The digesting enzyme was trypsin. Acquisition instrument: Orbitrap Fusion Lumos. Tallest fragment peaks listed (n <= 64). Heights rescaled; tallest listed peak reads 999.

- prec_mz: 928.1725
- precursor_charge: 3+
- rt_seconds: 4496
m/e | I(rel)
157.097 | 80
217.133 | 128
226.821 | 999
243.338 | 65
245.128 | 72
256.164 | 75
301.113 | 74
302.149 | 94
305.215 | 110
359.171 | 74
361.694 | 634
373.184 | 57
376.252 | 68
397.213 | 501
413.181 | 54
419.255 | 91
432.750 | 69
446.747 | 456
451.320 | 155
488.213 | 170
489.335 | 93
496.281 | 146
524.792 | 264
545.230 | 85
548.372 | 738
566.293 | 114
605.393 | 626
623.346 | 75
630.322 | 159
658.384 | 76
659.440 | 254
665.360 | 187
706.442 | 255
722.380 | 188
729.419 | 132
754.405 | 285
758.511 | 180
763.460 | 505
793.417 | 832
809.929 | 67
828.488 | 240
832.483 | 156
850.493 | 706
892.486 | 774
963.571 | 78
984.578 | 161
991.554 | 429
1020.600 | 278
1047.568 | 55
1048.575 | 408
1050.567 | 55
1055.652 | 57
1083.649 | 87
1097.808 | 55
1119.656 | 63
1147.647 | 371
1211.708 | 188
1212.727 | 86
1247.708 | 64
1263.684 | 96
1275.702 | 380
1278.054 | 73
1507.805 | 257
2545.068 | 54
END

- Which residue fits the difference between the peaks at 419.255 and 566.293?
  Peak-to-peak difference 147.038; matches methionine (M) with oxidation, residue mass 147.035.

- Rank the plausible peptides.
  - [TMTpro]-NM[Oxidation]VGAVVGVQPFGGEGLSGTGPK[TMTpro] - 99%

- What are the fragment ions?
  157.097 = int VG, 217.133 = int PF-CO, 245.128 = int PF, 256.164 = int VVG, 301.113 = int GGEG, 302.149 = int PFG, 305.215 = cleaved tag, 359.171 = int PFGG, 373.184 = int QPF, 419.255 = b1, 451.320 = y1, 488.213 = int PFGGE, 545.230 = int PFGGEG, 548.372 = y2, 566.293 = b2, 605.393 = y3, 623.346 = y11-H2O++, 658.384 = b4-CH4SO, 665.360 = b3, 706.442 = y4, 722.380 = b4, 729.419 = b5-CH4SO, 754.405 = y13++, 763.460 = y5, 793.417 = b5, 809.929 = y14-NH3++, 828.488 = b6-CH4SO, 832.483 = y6-H2O, 850.493 = y6, 892.486 = b6, 963.571 = y7, 984.578 = b8-CH4SO, 991.554 = b7, 1020.600 = y8, 1048.575 = b8, 1050.567 = y20-H2O++, 1083.649 = b9-CH4SO, 1119.656 = a9, 1147.647 = b9, 1211.708 = b10-CH4SO, 1247.708 = a10, 1263.684 = y11, 1275.702 = b10, 1507.805 = y13